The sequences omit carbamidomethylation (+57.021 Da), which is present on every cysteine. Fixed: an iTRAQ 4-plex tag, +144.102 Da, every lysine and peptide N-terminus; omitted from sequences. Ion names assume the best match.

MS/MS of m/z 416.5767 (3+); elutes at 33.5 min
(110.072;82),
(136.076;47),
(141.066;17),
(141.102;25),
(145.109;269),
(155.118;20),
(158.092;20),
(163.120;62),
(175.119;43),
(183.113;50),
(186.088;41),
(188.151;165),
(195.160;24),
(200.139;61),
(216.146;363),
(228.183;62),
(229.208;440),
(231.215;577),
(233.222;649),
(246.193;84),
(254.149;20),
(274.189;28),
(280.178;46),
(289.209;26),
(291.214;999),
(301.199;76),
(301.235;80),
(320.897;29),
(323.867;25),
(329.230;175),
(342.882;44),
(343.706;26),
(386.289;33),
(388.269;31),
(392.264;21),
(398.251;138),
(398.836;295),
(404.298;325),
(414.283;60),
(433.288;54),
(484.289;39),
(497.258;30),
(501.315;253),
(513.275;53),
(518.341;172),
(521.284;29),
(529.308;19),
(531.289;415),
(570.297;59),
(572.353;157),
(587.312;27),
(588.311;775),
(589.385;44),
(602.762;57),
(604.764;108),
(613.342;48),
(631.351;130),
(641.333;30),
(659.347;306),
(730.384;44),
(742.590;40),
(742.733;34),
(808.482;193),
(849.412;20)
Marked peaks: 291.214 y1 +K | 404.298 y2 +I | 518.341 y3 +N | 216.146 b1 +A | 329.230 b2 +I | 531.289 b4 +SD | 588.311 b5 +G | 659.347 b6 +A | 730.384 b7 +A | 274.189 y1-NH3 | 386.289 y2-H2O | 501.315 y3-NH3 | 572.353 y4-NH3 | 398.251 b3-H2O | 513.275 b4-H2O | 570.297 b5-H2O | 641.333 b6-H2O | 188.151 a1 | 301.235 a2 | 388.269 a3 | 631.351 a6 | 158.092 internal-AN-CO | 186.088 internal-AN | 145.109 whole tag
Call: AISDGAANIK (confident)
Chemical formula: C48[13C]6H94N14[15N]2O17
Monoisotopic mass: 1246.7125 Da
Cleavages seen: 8 of 9
Taxon: Neisseria gonorrhoeae
Observed mass: 1246.708 Da
Residues the ladder does not order: S3-D4

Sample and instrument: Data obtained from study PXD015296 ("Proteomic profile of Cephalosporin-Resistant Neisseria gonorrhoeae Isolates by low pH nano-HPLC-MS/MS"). The sample was sourced from Neisseria gonorrhoeae. Sample details: material: cells; medium: GC agar; time: 20 h growth; extract: whole-cell lysate, tryptic peptides; itraq channels: reference strain ATCC 49226 (114) and three cephalosporin-resistant clinical isolates (115, 116, 117). The digesting enzyme was trypsin. These spectra were measured on Q Exactive.